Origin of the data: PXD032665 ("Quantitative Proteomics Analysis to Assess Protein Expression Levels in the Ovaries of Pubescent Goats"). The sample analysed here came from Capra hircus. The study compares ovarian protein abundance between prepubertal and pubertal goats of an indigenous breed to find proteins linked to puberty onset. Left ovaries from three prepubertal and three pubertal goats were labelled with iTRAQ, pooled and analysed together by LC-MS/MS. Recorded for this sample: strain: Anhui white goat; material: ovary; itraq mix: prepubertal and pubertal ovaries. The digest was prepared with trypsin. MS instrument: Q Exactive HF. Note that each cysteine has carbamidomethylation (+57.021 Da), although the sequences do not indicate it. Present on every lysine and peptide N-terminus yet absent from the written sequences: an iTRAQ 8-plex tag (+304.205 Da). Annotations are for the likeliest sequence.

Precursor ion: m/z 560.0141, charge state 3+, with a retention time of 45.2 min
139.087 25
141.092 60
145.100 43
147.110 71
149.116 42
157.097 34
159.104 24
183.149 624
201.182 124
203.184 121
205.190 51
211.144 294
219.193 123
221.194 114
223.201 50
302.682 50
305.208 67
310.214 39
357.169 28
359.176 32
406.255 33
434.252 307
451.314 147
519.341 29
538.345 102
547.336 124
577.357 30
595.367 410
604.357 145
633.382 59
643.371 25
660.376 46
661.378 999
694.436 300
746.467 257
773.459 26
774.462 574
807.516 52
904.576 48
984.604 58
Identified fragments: 451.314 = y1 | 538.345 = y2 | 595.367 = y3 | 694.436 = y4 | 807.516 = y5 | 904.576 = y6 | 434.252 = b1 | 547.336 = b2 | 604.357 = b3 | 661.378 = b4 | 774.462 = b5 | 984.604 = b7 | 577.357 = y3-H2O | 643.371 = b4-H2O | 406.255 = a1 | 519.341 = a2 | 633.382 = a4 | 746.467 = a5 | 157.097 = int(VG) | 183.149 = int(IP-CO) | 211.144 = int(IP)
Possible identities:
1. ELGGIPIVGSK: 0.99
Modified residues: only the fixed ones; Molecular formula: C62[13C]14H132N18[15N]2O21; Intensity explained: 80%; Bonds covered: 10 of 10; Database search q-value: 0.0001; Measured neutral mass: 1677.020 Da; Residues whose order the peaks leave open: none